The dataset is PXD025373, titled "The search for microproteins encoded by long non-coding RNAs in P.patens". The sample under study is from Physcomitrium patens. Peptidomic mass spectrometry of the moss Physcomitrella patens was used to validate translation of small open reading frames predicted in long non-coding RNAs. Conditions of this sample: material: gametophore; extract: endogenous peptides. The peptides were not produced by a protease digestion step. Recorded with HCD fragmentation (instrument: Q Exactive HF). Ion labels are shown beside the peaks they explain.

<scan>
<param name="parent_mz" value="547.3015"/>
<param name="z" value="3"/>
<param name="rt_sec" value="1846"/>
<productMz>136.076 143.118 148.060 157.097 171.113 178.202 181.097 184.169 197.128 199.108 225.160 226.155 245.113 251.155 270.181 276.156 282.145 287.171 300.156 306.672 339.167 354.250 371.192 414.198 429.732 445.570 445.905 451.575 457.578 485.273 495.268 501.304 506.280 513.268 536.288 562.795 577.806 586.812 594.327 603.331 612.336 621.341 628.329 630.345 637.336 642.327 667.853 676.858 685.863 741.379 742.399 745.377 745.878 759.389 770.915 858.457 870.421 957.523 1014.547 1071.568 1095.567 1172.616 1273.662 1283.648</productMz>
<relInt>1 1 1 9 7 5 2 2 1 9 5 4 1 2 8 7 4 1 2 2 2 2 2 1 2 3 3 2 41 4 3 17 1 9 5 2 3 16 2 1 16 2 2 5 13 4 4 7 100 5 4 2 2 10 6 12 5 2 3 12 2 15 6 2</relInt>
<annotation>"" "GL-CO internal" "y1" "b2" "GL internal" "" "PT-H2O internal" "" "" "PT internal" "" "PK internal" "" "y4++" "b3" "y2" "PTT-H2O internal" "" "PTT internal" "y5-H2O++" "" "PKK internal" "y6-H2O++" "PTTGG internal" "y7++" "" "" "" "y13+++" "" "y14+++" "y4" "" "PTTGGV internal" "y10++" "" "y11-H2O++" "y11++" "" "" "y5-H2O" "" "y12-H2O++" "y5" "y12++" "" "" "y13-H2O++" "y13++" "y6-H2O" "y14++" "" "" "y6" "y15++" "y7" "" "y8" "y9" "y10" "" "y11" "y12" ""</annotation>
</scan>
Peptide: VGLPTTGGVVEEPKKE 99%
Modified residues: none
Formula: C72H122N18O25
Calculated monoisotopic mass: 1638.8829 Da
Intensity explained: 86%
Bond coverage: 14 of 15
Source protein: Uncharacterized protein (LOC112288675, A9SAR7)
Measured neutral mass: 1638.883 Da